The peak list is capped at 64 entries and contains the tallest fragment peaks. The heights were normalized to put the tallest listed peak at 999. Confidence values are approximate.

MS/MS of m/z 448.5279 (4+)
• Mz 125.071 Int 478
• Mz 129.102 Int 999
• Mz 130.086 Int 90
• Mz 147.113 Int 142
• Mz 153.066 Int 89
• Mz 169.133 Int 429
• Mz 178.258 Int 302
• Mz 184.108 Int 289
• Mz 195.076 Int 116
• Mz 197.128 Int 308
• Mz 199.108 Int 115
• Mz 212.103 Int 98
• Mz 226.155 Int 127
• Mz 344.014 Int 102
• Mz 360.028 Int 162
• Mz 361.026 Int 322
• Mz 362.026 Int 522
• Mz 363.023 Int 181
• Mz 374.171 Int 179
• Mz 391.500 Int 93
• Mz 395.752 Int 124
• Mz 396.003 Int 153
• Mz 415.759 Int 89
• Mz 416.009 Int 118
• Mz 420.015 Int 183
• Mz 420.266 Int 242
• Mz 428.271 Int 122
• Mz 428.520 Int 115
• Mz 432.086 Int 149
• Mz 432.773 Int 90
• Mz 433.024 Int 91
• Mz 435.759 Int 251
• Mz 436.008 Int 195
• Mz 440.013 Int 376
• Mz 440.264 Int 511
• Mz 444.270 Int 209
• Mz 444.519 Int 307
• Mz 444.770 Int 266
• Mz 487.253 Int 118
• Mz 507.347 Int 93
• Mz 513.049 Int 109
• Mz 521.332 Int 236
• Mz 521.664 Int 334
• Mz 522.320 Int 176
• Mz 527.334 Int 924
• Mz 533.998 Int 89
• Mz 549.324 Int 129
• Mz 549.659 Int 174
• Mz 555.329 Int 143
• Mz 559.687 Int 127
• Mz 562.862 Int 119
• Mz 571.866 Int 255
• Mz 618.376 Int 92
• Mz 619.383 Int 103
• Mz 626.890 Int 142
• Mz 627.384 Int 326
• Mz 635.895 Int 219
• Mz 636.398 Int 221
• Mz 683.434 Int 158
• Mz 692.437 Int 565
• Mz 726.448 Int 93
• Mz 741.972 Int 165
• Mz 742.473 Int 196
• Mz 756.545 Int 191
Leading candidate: NPPVIQEEKPKKKKK
Assignment confidence: very strong
Calculated mass: 1790.0778 Da | Explained intensity: 49% | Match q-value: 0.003 | Measured neutral mass: 1790.082 Da | Order taken from the database: E8-K9, P10-K14
Matched peaks: 147.113 y1, 756.545 y6, 507.347 y8++, 571.866 y9++, 635.895 y10++, 692.437 y11++, 741.972 y12++, 527.334 y13+++, 395.752 y13++++, 559.687 y14+++, 420.015 y14++++, 212.103 b2, 129.102 y1-H2O, 130.086 y1-NH3, 562.862 y9-H2O++, 626.890 y10-H2O++, 627.384 y10-NH3++, 683.434 y11-H2O++, 195.076 b2-NH3, 184.108 a2, 444.270 precursor-NH3++++, 396.003 y13++++ iso1, 420.266 y14++++ iso1, 444.519 precursor-NH3++++ iso1, 444.770 precursor-NH3++++ iso2, 636.398 y10++ iso1, 742.473 y12++ iso1

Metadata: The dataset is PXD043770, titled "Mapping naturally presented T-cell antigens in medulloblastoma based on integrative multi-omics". organism=Homo sapiens. Conditions of this sample: material: brain tumor tissue; clinical group: medulloblastoma; extract: HLA class II immunoprecipitation (Tü39 and L243). The peptides went into the measurement without being digested by a protease. Recorded with HCD fragmentation (instrument: Orbitrap Fusion Lumos).